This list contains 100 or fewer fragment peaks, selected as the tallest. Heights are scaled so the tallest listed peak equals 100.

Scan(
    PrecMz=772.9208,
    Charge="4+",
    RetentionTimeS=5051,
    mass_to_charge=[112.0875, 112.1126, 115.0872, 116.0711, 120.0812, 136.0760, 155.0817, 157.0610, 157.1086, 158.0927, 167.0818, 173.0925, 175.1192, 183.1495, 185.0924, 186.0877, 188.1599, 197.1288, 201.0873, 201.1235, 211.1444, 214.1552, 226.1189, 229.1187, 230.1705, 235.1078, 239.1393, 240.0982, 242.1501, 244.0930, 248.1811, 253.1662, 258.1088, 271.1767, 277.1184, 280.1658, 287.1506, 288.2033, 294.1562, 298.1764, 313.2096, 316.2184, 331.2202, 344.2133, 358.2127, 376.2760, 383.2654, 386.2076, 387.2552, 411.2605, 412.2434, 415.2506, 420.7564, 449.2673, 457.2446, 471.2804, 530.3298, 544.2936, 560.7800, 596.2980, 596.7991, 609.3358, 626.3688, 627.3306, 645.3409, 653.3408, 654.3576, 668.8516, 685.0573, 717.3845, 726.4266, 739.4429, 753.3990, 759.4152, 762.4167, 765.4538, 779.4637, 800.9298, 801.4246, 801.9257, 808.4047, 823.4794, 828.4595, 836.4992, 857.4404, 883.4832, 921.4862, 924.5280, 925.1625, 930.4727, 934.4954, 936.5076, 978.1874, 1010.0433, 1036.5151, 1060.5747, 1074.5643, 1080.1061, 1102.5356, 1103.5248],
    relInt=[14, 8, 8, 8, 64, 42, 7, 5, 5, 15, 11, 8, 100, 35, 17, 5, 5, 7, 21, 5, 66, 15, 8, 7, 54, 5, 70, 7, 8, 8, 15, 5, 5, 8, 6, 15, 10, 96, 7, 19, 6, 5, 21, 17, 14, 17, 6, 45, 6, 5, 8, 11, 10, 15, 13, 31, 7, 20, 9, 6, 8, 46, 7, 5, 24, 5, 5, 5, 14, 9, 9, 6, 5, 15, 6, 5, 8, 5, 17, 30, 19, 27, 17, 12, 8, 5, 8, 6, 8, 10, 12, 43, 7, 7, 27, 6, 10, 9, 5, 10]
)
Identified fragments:
- imm. R-NH3, 112.0875
- imm. F, 120.0812
- imm. Y, 136.0760
- int. PG, 155.0817
- y1-H2O, 157.1086
- y1-NH3, 158.0927
- int. AE-CO, 173.0925
- y1, 175.1192
- int. PI-CO, 183.1495
- int. AE, 201.0873
- int. LD-CO, 201.1235
- int. PI, 211.1444
- int. QL-CO, 214.1552
- int. LD, 229.1187
- tag ion, 230.1705
- int. QL, 242.1501
- int. DQ, 244.0930
- y2-NH3, 271.1767
- int. FE, 277.1184
- y2, 288.2033
- a1, 316.2184
- b1, 344.2133
- a2, 387.2552
- y7-NH3^2, 412.2434
- b2, 415.2506
- y7^2, 420.7564
- y8^2, 471.2804
- y4, 530.3298
- b3, 544.2936
- y10^2, 609.3358
- b4-H2O, 627.3306
- b4, 645.3409
- y17^3, 685.0573
- b10^2, 717.3845
- y6-NH3, 726.4266
- b5, 808.4047
- y7-NH3, 823.4794
- y14^2, 828.4595
- b6, 921.4862
- y8-NH3, 924.5280
- b22^3, 934.4954
- b14^2, 936.5076
- b15^2, 1010.0433
- b7, 1036.5151
- b16^2, 1074.5643
Leading candidate: [+229.1629]-NAETYLDQLRPILDFETPGRLEIR
Confidence: confident, 99%
Mods: a TMT 6/10/11-plex tag on the N-terminus | Molecular formula: C135[13C]4H223N36[15N]O42 | Precursor mass error: -0.5 ppm | Bonds covered: 15 of 23 | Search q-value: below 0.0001 | Precursor neutral mass: 3087.654 Da

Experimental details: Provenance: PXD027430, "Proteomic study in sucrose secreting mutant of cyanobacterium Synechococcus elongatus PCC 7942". The origin of the sample is Synechococcus elongatus PCC 7942 = FACHB-805. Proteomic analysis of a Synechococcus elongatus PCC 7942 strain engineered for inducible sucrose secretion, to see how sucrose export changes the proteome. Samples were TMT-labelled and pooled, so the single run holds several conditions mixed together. Recorded for this sample: strain: PCC 7942. The protease used was trypsin. The mass spectrometer was Q Exactive HF.